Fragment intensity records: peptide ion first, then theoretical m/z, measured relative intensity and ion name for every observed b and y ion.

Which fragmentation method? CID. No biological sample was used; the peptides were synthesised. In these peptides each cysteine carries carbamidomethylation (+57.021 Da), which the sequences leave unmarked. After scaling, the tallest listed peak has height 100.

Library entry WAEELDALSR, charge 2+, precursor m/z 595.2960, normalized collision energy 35
[932.468,100] y8
[561.299,59] y5
[803.426,43] y7
[674.383,42] y6
[258.124,30] b2
[446.272,26] y4
[262.151,19] y2
[387.166,17] b3
[629.293,16] b5
[375.235,16] y3
[516.209,15] b4
[1003.505,15] y9
[928.441,11] b8
[744.320,9] b6
[815.357,5] b7
[466.738,2] y8^2+
[1015.473,2] b9
[175.119,2] y1
[337.695,1] y6^2+
[281.153,1] y5^2+

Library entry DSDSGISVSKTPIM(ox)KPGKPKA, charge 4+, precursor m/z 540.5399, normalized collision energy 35
[585.678,100] y17^3+
[203.066,44] b2
[648.003,37] b19^3+
[592.347,25] y11^2+
[792.961,24] y15^2+
[466.943,20] y13^3+
[699.911,19] y13^2+
[597.372,18] y6
[405.125,18] b4
[566.671,18] y16^3+
[521.596,17] b15^3+
[500.319,17] y5
[361.551,14] y10^3+
[318.093,13] b3
[682.042,12] y20^3+
[437.932,8] y12^3+
[395.234,8] y11^3+
[749.445,8] y14^2+
[656.394,8] y12^2+
[493.297,7] y9^2+
[575.231,7] b6
[690.701,6] b20^3+
[462.147,6] b5
[725.467,6] y7
[436.755,5] y8^2+
[315.203,5] y3
[644.325,5] b13^2+
[443.298,4] y4
[488.733,4] b10^2+
[717.843,4] b14^2+
[299.190,3] y6^2+
[872.502,3] y8
[761.331,3] b8
[662.263,2] b7
[242.494,2] y7^3+
[976.458,1] b10
[329.200,1] y9^3+
[830.417,1] b16^2+
[1077.506,1] b11
[849.503,1] y16^2+
[848.363,1] b9
[921.529,1] y18^2+
[199.795,1] y6^3+
[218.150,1] y2
[158.105,1] y3^2+
[222.152,1] y4^2+
[985.586,1] y9
[541.823,1] y10^2+
[971.501,1] b19^2+
[922.975,1] b18^2+
[1082.639,1] y10
[1035.549,1] b20^2+
[1183.687,1] y11
[539.257,1] b11^2+

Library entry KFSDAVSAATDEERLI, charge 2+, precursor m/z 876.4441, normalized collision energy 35
[1104.553,100] y10
[810.897,41] b15^2+
[1274.659,41] y12
[659.372,38] y5
[946.484,38] y8
[1017.521,28] y9
[1203.622,27] y11
[648.335,24] b6
[754.355,22] b14^2+
[530.330,20] y4
[1093.516,20] b11
[1476.718,19] y14
[812.397,17] y15^2+
[806.404,16] b8
[478.230,16] b4
[774.399,14] y6
[1222.559,11] b12
[1623.786,10] y15
[735.367,9] b7
[401.287,8] y3
[1389.686,6] y13
[978.489,6] b10
[1351.601,5] b13
[738.862,3] y14^2+
[695.346,3] y13^2+
[549.267,3] b5
[276.171,3] b2
[676.304,3] b13^2+
[602.314,3] y11^2+
[363.203,2] b3
[637.833,2] y12^2+
[547.262,2] b11^2+
[1507.702,1] b14
[439.224,1] b9^2+
[875.447,1] y7
[1620.786,1] b15
[509.264,1] y9^2+

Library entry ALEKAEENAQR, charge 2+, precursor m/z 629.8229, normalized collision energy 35
[817.380,100] y7
[746.343,54] y6
[473.241,36] y8^2+
[488.258,27] y4
[537.762,26] y9^2+
[617.300,25] y5
[945.475,17] y8
[513.303,17] b5
[771.388,14] b7
[1074.517,9] y9
[594.304,8] y10^2+
[442.266,7] b4
[642.346,6] b6
[314.171,5] b3
[374.215,5] y3
[303.178,4] y2
[1084.527,3] b10
[185.128,3] b2
[885.431,2] b8
[443.219,2] b8^2+
[956.468,2] b9
[478.738,1] b9^2+
[542.767,1] b10^2+
[386.198,1] b7^2+
[1187.601,1] y10
[409.194,1] y7^2+

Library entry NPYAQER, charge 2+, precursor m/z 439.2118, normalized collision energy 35
[382.190,100] y6^2+
[503.257,52] y4
[432.220,48] y3
[333.664,46] y5^2+
[666.321,41] y5
[375.166,25] b3
[304.162,14] y2
[212.103,11] b2
[175.119,9] y1
[703.305,6] b6
[763.373,5] y6
[446.203,4] b4
[574.262,3] b5
[252.132,1] y4^2+